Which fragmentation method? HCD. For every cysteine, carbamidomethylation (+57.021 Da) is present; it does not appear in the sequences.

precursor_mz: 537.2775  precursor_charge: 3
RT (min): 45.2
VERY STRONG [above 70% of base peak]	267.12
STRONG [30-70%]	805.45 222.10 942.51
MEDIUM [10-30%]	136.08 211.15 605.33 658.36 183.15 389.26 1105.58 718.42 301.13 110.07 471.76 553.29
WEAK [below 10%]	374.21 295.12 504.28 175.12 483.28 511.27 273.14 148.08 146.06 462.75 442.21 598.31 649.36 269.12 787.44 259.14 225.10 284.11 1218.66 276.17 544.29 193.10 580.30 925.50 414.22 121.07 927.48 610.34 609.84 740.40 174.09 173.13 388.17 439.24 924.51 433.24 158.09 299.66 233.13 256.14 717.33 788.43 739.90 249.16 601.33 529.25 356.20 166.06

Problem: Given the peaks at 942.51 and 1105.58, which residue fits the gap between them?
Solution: The two peaks differ by 163.07; this matches tyrosine (Y), residue mass 163.06.

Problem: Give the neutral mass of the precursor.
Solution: Applying (m/z − 1.00728) × 3 yields 1608.811 Da.

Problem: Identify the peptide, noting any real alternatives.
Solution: {"MYPLYHSLTDLTR": "confident"}

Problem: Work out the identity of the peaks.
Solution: 110.07 is imm(H); 136.08 is imm(Y); 158.09 is y1-NH3; 175.12 is y1; 183.15 is int PL-CO; 211.15 is int PL; 225.10 is int HS; 259.14 is y2-NH3; 267.12 is a2; 273.14 is int YH-CO; 276.17 is y2; 295.12 is b2; 301.13 is int YH; 374.21 is int YPL; 388.17 is int YHS; 389.26 is y3; 414.22 is int LYH; 439.24 is y11+++; 462.75 is y8-H2O++; 471.76 is y8++; 504.28 is y4; 511.27 is int PLYH; 544.29 is y9-H2O++; 553.29 is y9++; 598.31 is int PLYHS; 605.33 is y5; 609.84 is y10++; 610.34 is y10++ M+1; 649.36 is y11-H2O++; 658.36 is y11++; 718.42 is y6; 739.90 is y12++; 787.44 is y7-H2O; 788.43 is y7-NH3; 805.45 is y7; 924.51 is y8-H2O; 942.51 is y8; 1105.58 is y9; 1218.66 is y10